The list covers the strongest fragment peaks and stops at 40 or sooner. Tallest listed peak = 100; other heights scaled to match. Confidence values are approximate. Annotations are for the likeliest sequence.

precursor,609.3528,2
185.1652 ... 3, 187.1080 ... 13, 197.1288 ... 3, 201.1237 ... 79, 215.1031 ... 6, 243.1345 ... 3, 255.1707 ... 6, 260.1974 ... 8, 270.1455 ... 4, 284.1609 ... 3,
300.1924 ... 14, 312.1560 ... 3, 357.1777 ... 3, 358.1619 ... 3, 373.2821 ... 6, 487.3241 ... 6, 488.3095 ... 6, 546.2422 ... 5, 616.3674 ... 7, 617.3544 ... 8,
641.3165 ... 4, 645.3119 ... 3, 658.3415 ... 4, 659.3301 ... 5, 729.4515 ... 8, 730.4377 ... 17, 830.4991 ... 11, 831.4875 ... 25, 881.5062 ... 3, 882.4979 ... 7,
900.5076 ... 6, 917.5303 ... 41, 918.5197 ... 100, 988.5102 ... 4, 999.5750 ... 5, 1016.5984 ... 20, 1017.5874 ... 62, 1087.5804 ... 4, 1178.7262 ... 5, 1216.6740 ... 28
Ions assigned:
260.20  y_2 +LK
373.28  y_3 +I
488.31  y_4 +N(deam)
617.35  y_5 +E
730.44  y_6 +L
831.49  y_7 +T
918.52  y_8 +S
1017.59  y_9 +V
201.12  b_2 +SL
300.19  b_3 +V
900.51  y_8-H2O
999.58  y_9-H2O
187.11  VS internal
243.13  LE internal
358.16  LEN(deam) internal
Shortlist:
1. SLVSTLEN(deam)ILK | probable
Chemical formula: C54H96N12O19; Backbone bonds with an ion: 8 of 10; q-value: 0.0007; Protein: Acetyl-CoA carboxylase (ACC1, Q00955); Protein's organism: Saccharomyces cerevisiae; Observed mass: 1216.691 Da

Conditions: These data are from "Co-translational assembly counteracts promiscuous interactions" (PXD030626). The sample was sourced from Saccharomyces cerevisiae. Conditions of this sample: material: affinity pull-down eluate. The sample was digested using trypsin. Spectrometer: Orbitrap Fusion Lumos. Note that fragments of known charge are reported as if singly charged.